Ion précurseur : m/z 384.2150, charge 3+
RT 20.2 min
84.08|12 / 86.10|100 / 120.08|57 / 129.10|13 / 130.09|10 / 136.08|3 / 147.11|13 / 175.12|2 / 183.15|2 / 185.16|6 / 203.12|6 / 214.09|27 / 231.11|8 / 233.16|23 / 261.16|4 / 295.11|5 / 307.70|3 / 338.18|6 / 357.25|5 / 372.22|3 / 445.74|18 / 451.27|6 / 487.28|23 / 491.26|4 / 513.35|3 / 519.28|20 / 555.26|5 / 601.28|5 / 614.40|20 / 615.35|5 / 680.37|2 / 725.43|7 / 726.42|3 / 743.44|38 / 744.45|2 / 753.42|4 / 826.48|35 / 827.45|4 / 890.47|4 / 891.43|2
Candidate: LFM[Oxidation]ETRPLK, 99%
Chemical formula: C52H87N13O14S | Explained intensity: 81% | Bonds covered: 7 of 8 | Source protein: Tryptophan--tRNA ligase, cytoplasmic (SMACR_06611, A0A8S8ZID7) | Residues whose order the peaks leave open: P7-L8
Fragment assignments: 84.08 -> immonium K-NH3; 86.10 -> immonium L/I; 120.08 -> immonium F; 129.10 -> y1-H2O; 130.09 -> y1-NH3; 147.11 -> y1; 233.16 -> a2; 261.16 -> b2; 295.11 -> internal FM[Oxidation]; 307.70 -> y5^2+; 357.25 -> y3; 372.22 -> y6^2+; 445.74 -> y7^2+; 487.28 -> y8-CH4SO^2+; 513.35 -> y4; 519.28 -> y8^2+; 614.40 -> y5; 725.43 -> y6-H2O; 726.42 -> y6-NH3; 743.44 -> y6; 826.48 -> y7-CH4SO; 890.47 -> y7

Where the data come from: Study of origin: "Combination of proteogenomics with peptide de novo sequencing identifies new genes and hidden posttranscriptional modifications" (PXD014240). The sample material stems from Sordaria macrospora. Conditions of this sample: strain: R19027 (wild type); genotype: wild type; genome: PRJNA391581; material: mycelium; time: 7 days; medium: BMM liquid medium; method: trypsin digestion, pH 8. For digestion, trypsin was used.